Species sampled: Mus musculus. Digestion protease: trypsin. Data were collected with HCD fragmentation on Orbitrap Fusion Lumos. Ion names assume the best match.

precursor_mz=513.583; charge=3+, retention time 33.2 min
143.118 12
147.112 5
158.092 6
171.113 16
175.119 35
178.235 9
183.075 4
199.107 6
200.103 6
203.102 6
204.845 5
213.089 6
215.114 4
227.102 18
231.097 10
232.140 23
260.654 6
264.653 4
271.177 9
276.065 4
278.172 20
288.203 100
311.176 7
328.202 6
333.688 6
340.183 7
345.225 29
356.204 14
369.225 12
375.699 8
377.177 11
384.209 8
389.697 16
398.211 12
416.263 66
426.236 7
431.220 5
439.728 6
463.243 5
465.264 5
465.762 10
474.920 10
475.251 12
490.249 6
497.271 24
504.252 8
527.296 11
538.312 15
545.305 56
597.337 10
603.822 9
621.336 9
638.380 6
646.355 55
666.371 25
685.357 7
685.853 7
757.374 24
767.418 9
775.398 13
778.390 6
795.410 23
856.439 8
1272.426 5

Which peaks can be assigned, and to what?
175.119,y1
232.140,y2
345.225,y3
416.263,y4
545.305,y5
646.355,y6
775.398,y7
200.103,b2
356.204,b3
158.092,y1-17
215.114,y2-17
328.202,y3-17
527.296,y5-18
621.336,y11-98^2
183.075,b2-17
538.312,b5-98
666.371,b6-98
333.688,b6-98^2
795.410,b7-98
398.211,b7-98^2
143.118,int. LG-28
171.113,int. LG
203.102,int. ET-28
213.089,int. ET-18
231.097,int. ET

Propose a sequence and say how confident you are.
  AQRLS[+79.9663]QETEALGR (0.99)